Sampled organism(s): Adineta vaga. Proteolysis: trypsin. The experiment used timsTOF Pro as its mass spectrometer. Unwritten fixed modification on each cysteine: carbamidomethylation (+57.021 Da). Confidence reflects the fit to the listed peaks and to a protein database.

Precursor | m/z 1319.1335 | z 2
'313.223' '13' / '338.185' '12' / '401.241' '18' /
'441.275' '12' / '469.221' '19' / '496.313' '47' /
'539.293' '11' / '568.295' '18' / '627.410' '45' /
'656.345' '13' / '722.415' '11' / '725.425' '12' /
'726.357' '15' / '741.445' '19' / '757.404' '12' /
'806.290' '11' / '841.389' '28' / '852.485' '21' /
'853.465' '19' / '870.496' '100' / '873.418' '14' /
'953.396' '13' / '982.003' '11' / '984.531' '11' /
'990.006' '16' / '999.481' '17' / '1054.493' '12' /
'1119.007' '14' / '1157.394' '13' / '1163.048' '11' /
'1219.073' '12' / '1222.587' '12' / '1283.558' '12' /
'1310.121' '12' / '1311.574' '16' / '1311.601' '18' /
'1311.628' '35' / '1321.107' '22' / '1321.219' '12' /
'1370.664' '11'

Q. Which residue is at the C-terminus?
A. R, that is, arginine.

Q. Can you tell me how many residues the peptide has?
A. 24 residues long.

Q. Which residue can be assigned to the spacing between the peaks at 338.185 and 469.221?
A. The observed gap, 131.036, agrees with the residue mass of methionine (M), 131.040.

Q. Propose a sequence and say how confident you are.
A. SIISLLNEPNCSSPANVDASVMYR
Match confidence: near certain

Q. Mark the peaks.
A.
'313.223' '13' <?> / '338.185' '12' <y(2)> / '401.241' '18' <b(4)> /
'441.275' '12' <?> / '469.221' '19' <y(3)> / '496.313' '47' <b(5)-H2O> /
'539.293' '11' <?> / '568.295' '18' <y(4)> / '627.410' '45' <b(6)> /
'656.345' '13' <?> / '722.415' '11' <?> / '725.425' '12' <?> /
'726.357' '15' <y(6)> / '741.445' '19' <b(7)> / '757.404' '12' <?> /
'806.290' '11' <?> / '841.389' '28' <y(7)> / '852.485' '21' <b(8)-H2O> /
'853.465' '19' <b(8)-NH3> / '870.496' '100' <b(8)> / '873.418' '14' <?> /
'953.396' '13' <?> / '982.003' '11' <?> / '984.531' '11' <?> /
'990.006' '16' <?> / '999.481' '17' <?> / '1054.493' '12' <y(9)> /
'1119.007' '14' <y(20)++> / '1157.394' '13' <?> / '1163.048' '11' <?> /
'1219.073' '12' <y(22)++> / '1222.587' '12' <y(11)> / '1283.558' '12' <?> /
'1310.121' '12' <precursor-H2O++> / '1311.574' '16' <?> / '1311.601' '18' <?> /
'1311.628' '35' <b(12)-NH3> / '1321.107' '22' <?> / '1321.219' '12' <?> /
'1370.664' '11' <?>